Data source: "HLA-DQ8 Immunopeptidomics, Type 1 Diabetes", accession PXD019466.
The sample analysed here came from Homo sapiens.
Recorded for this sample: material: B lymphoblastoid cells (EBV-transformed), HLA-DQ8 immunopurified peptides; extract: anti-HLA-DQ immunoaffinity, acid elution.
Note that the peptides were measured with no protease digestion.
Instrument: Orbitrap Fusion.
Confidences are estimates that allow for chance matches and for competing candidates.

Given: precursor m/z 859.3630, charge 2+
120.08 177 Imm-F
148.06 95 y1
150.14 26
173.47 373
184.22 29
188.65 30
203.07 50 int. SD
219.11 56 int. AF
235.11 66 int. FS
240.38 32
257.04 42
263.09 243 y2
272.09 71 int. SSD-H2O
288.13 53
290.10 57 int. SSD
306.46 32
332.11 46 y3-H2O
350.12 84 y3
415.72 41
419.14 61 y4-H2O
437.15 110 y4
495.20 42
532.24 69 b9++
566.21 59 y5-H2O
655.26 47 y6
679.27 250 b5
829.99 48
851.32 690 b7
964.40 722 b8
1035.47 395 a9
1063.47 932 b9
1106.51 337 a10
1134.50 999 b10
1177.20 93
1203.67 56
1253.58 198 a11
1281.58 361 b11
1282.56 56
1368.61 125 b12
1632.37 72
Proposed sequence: YRDEDGDLVAFSSDE (prob. 99%)
Modified residues: none
Precursor mass error: -0.0 ppm
Matched intensity: 86%
Bonds covered: 9 of 14
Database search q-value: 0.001
Protein match: Sequestosome-1 (SQSTM1, Q13501)
Location: 67-81
Organism: Homo sapiens
Observed mass: 1716.711 Da
Order not fixed by the main ion series: Y1-D5, G6-D7